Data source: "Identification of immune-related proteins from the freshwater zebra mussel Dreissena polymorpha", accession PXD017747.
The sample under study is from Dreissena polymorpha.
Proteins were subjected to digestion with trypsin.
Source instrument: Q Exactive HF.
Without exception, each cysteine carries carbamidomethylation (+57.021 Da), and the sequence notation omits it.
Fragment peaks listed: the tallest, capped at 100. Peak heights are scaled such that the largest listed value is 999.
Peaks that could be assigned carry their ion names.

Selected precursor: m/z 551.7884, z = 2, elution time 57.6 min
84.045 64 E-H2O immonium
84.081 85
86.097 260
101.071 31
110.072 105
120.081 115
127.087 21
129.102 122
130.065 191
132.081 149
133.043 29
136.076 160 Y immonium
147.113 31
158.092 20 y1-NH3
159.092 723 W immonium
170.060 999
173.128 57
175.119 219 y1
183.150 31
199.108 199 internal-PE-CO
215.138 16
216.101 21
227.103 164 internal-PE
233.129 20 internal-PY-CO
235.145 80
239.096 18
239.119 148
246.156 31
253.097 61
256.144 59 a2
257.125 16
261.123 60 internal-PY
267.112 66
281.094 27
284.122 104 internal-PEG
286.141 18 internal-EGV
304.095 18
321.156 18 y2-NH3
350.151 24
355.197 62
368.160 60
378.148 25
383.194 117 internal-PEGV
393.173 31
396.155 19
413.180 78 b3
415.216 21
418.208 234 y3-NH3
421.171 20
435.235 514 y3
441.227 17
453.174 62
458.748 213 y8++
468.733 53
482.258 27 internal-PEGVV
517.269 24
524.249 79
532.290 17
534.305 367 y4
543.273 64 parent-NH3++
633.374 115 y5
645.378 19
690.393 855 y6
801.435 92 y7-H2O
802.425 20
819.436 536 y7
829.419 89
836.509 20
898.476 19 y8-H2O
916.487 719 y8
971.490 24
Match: WPEGVVPYR
Certainty: very high, 99%
Close rivals: none
Modifications: none; Calculated mass: 1101.5607 Da; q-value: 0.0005; Source protein: Metalloendopeptidase (DPMN_132826, A0A9D4FVU7); Residues: 131-139